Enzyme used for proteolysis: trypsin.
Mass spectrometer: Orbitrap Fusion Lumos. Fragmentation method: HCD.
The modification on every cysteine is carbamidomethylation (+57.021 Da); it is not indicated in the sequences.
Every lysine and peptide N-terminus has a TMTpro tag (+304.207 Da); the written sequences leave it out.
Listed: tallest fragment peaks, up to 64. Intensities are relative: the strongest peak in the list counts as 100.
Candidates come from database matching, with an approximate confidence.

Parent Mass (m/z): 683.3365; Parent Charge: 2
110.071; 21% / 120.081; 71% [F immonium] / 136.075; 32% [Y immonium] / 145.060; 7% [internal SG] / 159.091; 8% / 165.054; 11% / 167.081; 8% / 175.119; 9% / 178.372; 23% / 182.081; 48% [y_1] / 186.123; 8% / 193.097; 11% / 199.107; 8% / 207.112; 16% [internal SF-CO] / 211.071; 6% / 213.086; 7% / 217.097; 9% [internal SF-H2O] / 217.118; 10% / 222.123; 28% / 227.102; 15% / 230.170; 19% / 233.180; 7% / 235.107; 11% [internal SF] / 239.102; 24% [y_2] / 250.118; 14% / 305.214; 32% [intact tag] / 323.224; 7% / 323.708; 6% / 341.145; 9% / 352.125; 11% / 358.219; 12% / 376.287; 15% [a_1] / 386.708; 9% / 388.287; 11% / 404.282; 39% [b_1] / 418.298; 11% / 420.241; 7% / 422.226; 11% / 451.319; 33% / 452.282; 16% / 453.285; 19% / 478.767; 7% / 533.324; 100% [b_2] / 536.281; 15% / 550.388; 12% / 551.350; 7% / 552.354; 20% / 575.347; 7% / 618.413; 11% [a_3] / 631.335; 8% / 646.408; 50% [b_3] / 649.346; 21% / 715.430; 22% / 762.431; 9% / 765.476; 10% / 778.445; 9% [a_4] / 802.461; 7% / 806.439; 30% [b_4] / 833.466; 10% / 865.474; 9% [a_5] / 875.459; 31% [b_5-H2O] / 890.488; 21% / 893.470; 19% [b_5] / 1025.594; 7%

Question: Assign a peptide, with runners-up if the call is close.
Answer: VELCSFSGY
Estimated confidence: 99%

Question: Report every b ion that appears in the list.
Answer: b1, b2, b3, b4 and b5.

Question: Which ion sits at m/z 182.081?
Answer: The signal at m/z 182.081 is annotated y_1: the last residue (Y), charge 1+.

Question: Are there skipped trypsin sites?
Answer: Count: 0.